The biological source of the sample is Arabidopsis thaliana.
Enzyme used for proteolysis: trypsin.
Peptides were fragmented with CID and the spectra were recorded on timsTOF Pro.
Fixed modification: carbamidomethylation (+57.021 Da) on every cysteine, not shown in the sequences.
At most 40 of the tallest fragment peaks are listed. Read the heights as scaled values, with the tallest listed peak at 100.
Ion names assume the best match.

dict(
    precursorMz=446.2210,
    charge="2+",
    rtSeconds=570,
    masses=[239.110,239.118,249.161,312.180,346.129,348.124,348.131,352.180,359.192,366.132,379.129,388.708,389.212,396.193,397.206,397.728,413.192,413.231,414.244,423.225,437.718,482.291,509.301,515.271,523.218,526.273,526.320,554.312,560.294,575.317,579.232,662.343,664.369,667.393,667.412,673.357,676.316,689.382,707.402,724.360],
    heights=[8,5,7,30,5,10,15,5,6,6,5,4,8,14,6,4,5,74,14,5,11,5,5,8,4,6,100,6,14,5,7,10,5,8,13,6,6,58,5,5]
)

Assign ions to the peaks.
312.180: y2 +HR | 413.231: y3 +T | 526.320: y4 +I | 689.382: y5 +Y | 388.708: y6(2+) +S | 366.132: b3 +DSY | 348.124: b3-H2O | 437.718: p-NH3(2+) | 239.118: internal TH

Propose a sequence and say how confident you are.
DSYITHR 99%